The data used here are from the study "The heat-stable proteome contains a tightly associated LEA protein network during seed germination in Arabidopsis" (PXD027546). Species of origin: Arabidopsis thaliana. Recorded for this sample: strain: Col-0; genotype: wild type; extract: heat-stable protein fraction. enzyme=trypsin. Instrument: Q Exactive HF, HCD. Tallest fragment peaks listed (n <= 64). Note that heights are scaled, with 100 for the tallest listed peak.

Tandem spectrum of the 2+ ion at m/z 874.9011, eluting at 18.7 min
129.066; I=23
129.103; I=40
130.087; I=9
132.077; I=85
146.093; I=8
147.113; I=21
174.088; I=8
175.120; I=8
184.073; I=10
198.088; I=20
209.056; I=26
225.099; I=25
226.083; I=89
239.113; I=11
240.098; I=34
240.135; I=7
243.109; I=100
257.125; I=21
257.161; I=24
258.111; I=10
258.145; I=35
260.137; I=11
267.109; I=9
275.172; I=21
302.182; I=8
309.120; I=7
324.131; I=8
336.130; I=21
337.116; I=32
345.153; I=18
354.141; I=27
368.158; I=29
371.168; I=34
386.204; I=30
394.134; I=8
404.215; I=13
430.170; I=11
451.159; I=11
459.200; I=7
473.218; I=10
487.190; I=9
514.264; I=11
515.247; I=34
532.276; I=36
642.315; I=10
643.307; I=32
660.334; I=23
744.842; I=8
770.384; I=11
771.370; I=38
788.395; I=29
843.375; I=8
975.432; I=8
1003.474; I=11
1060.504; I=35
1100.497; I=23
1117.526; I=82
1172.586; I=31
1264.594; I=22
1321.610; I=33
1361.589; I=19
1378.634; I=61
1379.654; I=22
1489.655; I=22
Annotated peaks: 243.109 -> b2; 226.083 -> b2-NH3; 1117.526 -> y10; 1378.634 -> y13; 129.103 -> y1-H2O; 771.370 -> y6-NH3; 532.276 -> y4; 1060.504 -> y9; 258.145 -> y2-NH3; 240.098 -> internal-QE-H2O; 371.168 -> b3; 515.247 -> y4-NH3; 1321.610 -> y12; 643.307 -> y5-NH3; 386.204 -> y3-H2O; 788.395 -> y6; 354.141 -> b3-NH3; 225.099 -> b2-H2O; 257.161 -> y2-H2O; 660.334 -> y5; 1100.497 -> y10-NH3; 1264.594 -> y11; 275.172 -> y2; 147.113 -> y1; 257.125 -> internal-QQ; 404.215 -> y3; 1003.474 -> y8; 514.264 -> y4-H2O; 770.384 -> y6-H2O; 642.315 -> y5-H2O; 258.111 -> internal-QE; 130.087 -> y1-NH3; 744.842 -> y14-H2O++
Call: NQQGGFGGSQQQQEQK (99%)
Modifications: none
Monoisotopic mass: 1747.7874 Da
Error: +0.1 ppm
Share of listed intensity explained: 67%
Bond coverage: 13 of 15
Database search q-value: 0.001
Precursor neutral mass: 1747.788 Da
Specificity: one end was not made by the enzyme
Residues the ladder does not order: N1-Q2, S9-Q10